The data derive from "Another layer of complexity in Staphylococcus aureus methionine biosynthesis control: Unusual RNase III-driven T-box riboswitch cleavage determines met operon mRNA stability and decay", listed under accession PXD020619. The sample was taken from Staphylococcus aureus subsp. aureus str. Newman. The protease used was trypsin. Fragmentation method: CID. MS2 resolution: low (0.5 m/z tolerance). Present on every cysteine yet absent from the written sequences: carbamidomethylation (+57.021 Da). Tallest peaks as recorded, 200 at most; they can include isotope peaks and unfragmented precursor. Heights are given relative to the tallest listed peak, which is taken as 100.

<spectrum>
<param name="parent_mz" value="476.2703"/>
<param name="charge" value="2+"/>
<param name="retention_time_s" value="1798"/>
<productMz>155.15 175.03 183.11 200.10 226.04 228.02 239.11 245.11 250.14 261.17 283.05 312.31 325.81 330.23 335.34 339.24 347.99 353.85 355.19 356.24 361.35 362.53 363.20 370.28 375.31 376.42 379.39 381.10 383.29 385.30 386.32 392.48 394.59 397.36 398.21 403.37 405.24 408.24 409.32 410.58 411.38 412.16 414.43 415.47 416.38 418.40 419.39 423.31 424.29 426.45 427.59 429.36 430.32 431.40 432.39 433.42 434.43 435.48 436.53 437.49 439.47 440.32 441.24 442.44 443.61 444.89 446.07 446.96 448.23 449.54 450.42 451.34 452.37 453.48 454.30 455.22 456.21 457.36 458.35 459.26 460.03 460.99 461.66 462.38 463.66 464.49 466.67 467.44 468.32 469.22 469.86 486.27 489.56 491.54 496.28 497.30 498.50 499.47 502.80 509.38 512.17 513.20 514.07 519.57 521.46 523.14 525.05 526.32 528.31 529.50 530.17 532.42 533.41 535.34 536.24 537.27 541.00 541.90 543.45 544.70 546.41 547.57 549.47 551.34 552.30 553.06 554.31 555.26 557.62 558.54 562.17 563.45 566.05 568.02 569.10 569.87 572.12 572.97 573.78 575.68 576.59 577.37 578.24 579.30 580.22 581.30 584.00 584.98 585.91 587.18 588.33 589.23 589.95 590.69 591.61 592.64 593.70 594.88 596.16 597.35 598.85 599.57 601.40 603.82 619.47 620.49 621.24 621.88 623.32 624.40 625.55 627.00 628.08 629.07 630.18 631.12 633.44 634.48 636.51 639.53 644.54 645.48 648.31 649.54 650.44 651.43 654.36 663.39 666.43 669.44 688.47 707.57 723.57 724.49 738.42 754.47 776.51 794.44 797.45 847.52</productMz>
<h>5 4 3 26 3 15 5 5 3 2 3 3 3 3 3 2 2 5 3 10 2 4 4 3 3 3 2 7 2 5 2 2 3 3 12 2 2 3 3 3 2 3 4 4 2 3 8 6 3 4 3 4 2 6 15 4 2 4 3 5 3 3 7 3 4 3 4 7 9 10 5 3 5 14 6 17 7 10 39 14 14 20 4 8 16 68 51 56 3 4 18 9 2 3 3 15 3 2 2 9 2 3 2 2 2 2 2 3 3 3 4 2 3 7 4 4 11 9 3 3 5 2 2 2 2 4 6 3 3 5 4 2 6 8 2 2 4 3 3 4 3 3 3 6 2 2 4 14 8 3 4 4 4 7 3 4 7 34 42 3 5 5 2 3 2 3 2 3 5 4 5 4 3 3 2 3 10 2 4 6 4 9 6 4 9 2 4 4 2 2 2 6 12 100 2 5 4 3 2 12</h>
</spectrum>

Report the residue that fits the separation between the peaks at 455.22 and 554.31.
For a gap of 99.09, the match is valine (V), with residue mass 99.07.

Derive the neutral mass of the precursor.
Multiplying (m/z − 1.00728) by 2 gives a neutral mass of 950.526 Da.

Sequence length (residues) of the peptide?
8 amino acid residues.

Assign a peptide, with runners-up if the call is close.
{"NIQVVNEK[+8.0142]": "99%"}

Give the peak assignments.
155.15: y(1), 398.21: y(3), 497.30: y(4), 596.16: y(5), 724.49: y(6), 228.02: b(2), 356.24: b(3), 455.22: b(4), 554.31: b(5), 650.44: b(6)-18, 200.10: a(2), 467.44: parent-18^2, 498.50: y(4)+i, 597.35: y(5)+i